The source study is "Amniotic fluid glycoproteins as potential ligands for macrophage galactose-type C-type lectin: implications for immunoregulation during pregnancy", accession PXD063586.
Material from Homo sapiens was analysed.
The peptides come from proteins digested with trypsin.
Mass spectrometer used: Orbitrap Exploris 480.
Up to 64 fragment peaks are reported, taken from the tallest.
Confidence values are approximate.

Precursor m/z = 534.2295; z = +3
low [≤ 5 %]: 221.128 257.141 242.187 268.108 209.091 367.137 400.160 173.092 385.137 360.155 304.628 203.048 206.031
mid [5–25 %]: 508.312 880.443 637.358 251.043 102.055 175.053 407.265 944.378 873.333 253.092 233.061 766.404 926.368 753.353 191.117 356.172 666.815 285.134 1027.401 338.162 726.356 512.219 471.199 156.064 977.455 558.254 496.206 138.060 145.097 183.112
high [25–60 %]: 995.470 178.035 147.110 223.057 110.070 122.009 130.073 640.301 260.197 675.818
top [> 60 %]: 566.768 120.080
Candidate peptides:
#1 C[Methylthio]TAFHDNEETFLK [99%]
PTMs: methylthio (MMTS) blocking on C1; Molecular formula: C69H101N17O23S2; Monoisotopic mass: 1599.6698 Da; Backbone bonds with an ion: 11 of 12; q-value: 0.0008; Protein match: Albumin (ALB, P02768); Location: 148-160; Organism: Homo sapiens; Observed mass: 1599.667 Da; Termini: one end was not made by the enzyme; Order not shown by the fragments: C1-T2
Fragment ions:
102.06,imm. E
110.07,imm. H
120.08,imm. F
122.01,a1
145.10,int TA-CO
147.11,y1
173.09,int TA
223.06,a2
242.19,y2-H2O
253.09,int HD
257.14,int FH-CO
260.20,y2
285.13,int FH
356.17,int AFH
367.14,int HDN
400.16,int FHD
407.27,y3
471.20,int AFHD
508.31,y4
558.25,y9-NH3++
566.77,y9++
637.36,y5
640.30,y10++
666.82,y11-H2O++
675.82,y11++
766.40,y6
880.44,y7
977.46,y8-H2O
995.47,y8